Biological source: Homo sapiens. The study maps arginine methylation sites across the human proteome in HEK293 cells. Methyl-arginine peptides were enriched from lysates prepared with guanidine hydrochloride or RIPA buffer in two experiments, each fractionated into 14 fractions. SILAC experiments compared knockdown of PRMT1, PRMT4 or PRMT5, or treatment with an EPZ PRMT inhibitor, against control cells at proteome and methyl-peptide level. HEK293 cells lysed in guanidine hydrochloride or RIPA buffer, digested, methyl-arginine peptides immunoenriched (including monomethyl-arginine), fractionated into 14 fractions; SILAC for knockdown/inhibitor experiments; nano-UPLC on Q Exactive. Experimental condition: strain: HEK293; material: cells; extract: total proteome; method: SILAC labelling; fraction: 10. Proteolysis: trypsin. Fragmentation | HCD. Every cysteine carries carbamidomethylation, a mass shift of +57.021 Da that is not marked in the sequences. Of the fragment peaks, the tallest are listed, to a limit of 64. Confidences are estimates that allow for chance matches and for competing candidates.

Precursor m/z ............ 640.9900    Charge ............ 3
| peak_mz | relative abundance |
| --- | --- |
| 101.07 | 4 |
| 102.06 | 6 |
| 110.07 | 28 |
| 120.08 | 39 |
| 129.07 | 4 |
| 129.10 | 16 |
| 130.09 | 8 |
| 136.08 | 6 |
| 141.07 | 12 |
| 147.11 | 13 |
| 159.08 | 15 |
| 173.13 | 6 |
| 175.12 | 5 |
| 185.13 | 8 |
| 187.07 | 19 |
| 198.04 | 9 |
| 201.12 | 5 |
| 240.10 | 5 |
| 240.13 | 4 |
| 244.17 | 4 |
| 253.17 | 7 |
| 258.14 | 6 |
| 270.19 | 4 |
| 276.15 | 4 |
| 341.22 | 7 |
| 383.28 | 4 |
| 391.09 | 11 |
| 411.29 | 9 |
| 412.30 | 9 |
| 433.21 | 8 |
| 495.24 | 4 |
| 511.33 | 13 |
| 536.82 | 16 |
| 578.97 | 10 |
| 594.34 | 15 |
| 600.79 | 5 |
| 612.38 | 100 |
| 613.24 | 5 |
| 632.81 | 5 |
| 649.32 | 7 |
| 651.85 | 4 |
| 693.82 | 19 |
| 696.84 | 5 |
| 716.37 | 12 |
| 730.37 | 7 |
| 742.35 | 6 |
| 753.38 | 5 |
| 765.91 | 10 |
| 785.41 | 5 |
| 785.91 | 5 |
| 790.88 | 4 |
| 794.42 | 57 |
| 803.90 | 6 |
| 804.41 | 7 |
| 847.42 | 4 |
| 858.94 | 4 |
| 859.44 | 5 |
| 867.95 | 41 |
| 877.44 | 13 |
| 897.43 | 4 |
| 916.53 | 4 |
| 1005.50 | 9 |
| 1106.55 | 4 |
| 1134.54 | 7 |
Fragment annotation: 147.11 = y1, 244.17 = y2, 341.22 = y3, 916.53 = y9, 536.82 = y10²⁺, 594.34 = y11²⁺, 651.85 = y12²⁺, 716.37 = y13²⁺, 765.91 = y14²⁺, 794.42 = y15²⁺, 867.95 = y16²⁺, 578.97 = y16³⁺, 187.07 = b2, 693.82 = b13²⁺, 742.35 = b14²⁺, 790.88 = b15²⁺, 129.10 = y1-H2O, 130.09 = y1-NH3, 785.41 = y15-H2O²⁺, 785.91 = y15-NH3²⁺, 858.94 = y16-H2O²⁺, 859.44 = y16-NH3²⁺, 159.08 = a2, 102.06 = imm E, 120.08 = imm F
Top hit: GEFGVEDDRPARGPPPPK, confident, 99%
Formula: C84H129N25O27
Matched intensity: 48%
Backbone bonds with an ion: 13 of 17
Neutral mass: 1919.948 Da
Order taken from the database: G1-E2, P10-G13